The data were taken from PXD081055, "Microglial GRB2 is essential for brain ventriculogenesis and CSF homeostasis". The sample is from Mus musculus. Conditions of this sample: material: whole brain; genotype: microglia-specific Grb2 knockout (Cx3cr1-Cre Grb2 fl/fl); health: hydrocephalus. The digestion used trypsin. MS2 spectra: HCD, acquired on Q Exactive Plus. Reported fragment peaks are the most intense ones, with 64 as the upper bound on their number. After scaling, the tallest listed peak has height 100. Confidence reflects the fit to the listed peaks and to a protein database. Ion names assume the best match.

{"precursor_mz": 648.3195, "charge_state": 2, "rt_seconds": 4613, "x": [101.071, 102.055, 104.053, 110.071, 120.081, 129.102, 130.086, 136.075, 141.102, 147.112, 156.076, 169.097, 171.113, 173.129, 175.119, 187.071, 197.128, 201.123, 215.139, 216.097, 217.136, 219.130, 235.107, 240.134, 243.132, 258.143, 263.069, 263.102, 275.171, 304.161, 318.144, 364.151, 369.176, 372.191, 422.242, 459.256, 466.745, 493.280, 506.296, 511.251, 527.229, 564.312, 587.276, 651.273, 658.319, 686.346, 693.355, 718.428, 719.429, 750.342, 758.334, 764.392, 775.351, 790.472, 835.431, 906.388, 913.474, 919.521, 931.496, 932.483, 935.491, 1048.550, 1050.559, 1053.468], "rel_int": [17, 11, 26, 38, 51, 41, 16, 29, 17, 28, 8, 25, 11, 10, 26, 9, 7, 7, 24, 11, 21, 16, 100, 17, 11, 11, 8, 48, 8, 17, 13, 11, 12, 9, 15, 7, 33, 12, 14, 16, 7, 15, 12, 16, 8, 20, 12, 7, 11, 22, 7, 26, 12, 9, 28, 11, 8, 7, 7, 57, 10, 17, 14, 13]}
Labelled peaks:
  147.112 y_1 +K
  275.171 y_2 +Q
  422.242 y_3 +F
  493.280 y_4 +A
  564.312 y_5 +A
  693.355 y_6 +Q(+0.98)
  764.392 y_7 +A
  835.431 y_8 +A
  932.483 y_9 +P
  466.745 y_9^2+
  263.102 b_2 +DF
  364.151 b_3 +T
  129.102 y_1-H2O
  130.086 y_1-NH3
  258.143 y_2-NH3
  235.107 a_2
  141.102 int(PA-CO)
  169.097 int(PA)
  240.134 int(PAA)
  369.176 int(PAAQ(+0.98))
  511.251 int(PAAQ(+0.98)AA)
  101.071 Imm-Q
  120.081 Imm-F
First choice: DFTPAAQ(+0.98)AAFQK
Match confidence: very high
PTMs: deamidation on Q7
Chemical formula: C59H86N14O19
Monoisotopic mass: 1294.6194 Da
Error: +3.9 ppm
Matched intensity: 53%
Backbone bonds with an ion: 10 of 11
Precursor neutral mass: 1294.624 Da
Order taken from the database: D1-F2